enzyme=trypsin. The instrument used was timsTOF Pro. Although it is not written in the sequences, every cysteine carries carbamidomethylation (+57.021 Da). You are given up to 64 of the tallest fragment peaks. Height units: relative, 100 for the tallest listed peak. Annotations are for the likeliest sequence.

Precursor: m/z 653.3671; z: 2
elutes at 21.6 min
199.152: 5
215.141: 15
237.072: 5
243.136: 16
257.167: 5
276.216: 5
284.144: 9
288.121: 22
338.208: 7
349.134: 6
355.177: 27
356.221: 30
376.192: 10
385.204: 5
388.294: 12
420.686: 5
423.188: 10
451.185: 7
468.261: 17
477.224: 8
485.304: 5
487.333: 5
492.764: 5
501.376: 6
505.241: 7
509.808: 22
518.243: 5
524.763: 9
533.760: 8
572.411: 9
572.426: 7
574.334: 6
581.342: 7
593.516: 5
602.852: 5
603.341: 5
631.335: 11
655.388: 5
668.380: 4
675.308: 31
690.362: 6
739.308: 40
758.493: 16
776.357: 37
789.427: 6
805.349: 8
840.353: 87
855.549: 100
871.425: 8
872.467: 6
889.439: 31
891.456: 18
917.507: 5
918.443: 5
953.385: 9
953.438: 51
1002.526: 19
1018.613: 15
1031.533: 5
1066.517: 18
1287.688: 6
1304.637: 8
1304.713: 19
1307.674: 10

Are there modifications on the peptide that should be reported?
No modifications to list.

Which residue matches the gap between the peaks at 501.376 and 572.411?
The separation is 71.035, consistent with alanine (A) at residue mass 71.037.

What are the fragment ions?
y3 +IKK (388.294); y4 +I (501.376); y5 +A (572.411); y6 +W (758.493); y7 +P (855.549); y8 +Y (1018.613); y8²⁺ (509.808); y9²⁺ +E (574.334); y10²⁺ +G (602.852); b3 +TGE (288.121); b4 +Y (451.185); b7 +PWA (805.349); b8 +I (918.443); b9 +I (1031.533); a4 (423.188); internal PWA (355.177); internal PWAI (468.261); internal YPWA (518.243)

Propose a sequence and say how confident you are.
{"TGEYPWAIIKK": "confident"}

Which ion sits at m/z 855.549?
m/z 855.549 is due to y7, that is, the last 7 residues (PWAIIKK), charge 1+.

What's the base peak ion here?
Peak m/z 855.549 -> y7: the last 7 residues (PWAIIKK), charge 1+.

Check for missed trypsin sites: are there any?
1 altogether: after K10.